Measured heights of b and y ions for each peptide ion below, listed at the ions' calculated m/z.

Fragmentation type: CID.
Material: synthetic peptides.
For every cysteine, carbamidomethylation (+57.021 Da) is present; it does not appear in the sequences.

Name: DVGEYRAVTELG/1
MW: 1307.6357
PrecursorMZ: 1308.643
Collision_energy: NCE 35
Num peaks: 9
720.331 50 b6
890.437 20 b8
908.484 460 y8
991.484 20 b9
1037.526 10 y9
1094.548 20 y10
1120.527 160 b10
1193.616 999 y11
1233.611 40 b11

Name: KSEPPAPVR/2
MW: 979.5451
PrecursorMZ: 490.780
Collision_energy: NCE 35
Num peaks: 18
175.119 50 y1
216.134 40 b2
270.145 40 b5^2
305.663 10 b6^2
318.695 100 y6^2
345.177 220 b3
354.190 20 b7^2
371.240 70 y3
383.216 20 y7^2
403.724 30 b8^2
426.732 60 y8^2
442.230 50 b4
539.330 120 y5
610.320 50 b6
636.383 999 y6
765.425 150 y7
806.441 50 b8
852.457 490 y8

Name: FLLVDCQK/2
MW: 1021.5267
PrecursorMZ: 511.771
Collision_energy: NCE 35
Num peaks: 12
261.160 360 b2
374.244 170 b3
381.694 70 y6^2
435.202 60 y3
438.236 20 y7^2
473.312 90 b4
550.229 270 y4
588.339 40 b5
649.297 430 y5
762.381 999 y6
875.466 20 y7
876.428 20 b7